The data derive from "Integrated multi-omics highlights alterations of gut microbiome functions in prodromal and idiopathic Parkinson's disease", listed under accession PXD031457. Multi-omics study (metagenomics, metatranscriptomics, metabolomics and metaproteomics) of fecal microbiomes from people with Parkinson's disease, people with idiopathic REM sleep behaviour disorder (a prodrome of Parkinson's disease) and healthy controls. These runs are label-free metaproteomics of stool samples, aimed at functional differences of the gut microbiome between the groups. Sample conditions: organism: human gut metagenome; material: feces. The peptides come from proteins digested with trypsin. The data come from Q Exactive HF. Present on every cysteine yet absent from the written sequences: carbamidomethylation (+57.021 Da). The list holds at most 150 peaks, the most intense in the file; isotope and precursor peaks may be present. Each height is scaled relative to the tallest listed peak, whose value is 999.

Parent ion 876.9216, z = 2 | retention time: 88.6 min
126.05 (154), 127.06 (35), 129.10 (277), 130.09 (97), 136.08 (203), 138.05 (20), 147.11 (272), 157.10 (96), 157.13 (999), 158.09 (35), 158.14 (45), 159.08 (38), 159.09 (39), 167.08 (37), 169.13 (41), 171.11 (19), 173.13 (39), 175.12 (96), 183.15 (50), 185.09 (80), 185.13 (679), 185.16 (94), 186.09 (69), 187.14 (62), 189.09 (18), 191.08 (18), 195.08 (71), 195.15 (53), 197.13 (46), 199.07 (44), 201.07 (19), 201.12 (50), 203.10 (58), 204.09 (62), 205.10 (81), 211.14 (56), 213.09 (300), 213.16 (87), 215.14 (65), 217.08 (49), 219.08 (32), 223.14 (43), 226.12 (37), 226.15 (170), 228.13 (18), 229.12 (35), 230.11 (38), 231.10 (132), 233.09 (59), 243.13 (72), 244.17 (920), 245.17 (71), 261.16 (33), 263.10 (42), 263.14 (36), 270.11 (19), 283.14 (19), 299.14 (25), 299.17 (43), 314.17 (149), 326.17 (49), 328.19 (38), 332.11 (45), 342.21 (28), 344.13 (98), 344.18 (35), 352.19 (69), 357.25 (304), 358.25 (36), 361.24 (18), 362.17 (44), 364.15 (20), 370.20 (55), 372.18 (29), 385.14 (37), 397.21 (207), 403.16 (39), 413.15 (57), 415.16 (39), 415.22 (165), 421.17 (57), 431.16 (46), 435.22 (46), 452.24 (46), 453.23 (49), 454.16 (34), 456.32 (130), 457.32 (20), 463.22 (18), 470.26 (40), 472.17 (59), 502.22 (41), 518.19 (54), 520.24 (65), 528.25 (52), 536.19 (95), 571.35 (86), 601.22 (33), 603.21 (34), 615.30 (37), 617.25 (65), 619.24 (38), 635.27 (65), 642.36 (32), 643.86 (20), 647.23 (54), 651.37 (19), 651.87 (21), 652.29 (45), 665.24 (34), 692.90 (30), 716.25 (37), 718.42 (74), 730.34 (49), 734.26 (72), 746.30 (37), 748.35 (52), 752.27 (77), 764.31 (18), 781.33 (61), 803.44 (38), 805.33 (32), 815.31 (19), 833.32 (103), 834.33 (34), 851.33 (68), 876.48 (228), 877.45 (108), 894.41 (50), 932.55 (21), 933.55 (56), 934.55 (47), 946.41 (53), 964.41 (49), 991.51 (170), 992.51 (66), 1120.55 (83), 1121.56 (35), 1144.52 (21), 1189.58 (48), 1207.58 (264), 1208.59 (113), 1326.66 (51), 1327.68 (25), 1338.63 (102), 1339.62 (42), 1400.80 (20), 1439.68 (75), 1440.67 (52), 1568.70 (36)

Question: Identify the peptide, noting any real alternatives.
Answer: AIETMSEDGTFDVLPK
Reliability: high

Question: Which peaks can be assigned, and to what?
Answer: 129.10 -> y1-18, 130.09 -> y1-17, 147.11 -> y1, 157.13 -> a2, 158.14 -> a2 isotope, 159.08 -> int. GT, 183.15 -> int. LP-28, 185.13 -> b2, 185.16 -> int. VL-28, 189.09 -> int. SE-28, 191.08 -> int. MS-28, 199.07 -> int. SE-18, 201.07 -> int. MS-18, 203.10 -> int. ET-28, 205.10 -> int. TM-28, 211.14 -> int. LP, 213.09 -> int. ET-18, 213.16 -> int. VL, 215.14 -> int. IE-28, 217.08 -> int. SE, 219.08 -> int. MS, 226.15 -> y2-18, 231.10 -> int. ET, 233.09 -> int. TM, 243.13 -> int. IE, 244.17 -> y2, 245.17 -> y2 isotope, 263.10 -> int. FD, 314.17 -> b3, 326.17 -> int. IET-18, 328.19 -> int. DVL, 332.11 -> int. SED, 344.18 -> int. IET, 357.25 -> y3, 358.25 -> y3 isotope, 362.17 -> int. FDV, 364.15 -> int. TFD, 397.21 -> b4-18, 415.22 -> b4, 421.17 -> int. DGTF, 456.32 -> y4, 457.32 -> y4 isotope, 463.22 -> int. TFDV, 528.25 -> b5-18, 571.35 -> y5, 718.42 -> y6, 991.51 -> y9, 992.51 -> y9 isotope, 1120.55 -> y10, 1121.56 -> y10 isotope, 1189.58 -> y11-18, 1207.58 -> y11, 1208.59 -> y11 isotope, 1338.63 -> y12, 1339.62 -> y12 isotope, 1439.68 -> y13, 1568.70 -> y14

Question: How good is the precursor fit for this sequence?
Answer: Calculation gives m/z 876.9217, hence an error of -0.1 ppm.

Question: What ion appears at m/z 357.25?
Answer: The ion observed at m/z 357.25 is y3. It represents the last 3 residues (LPK), charge 1+.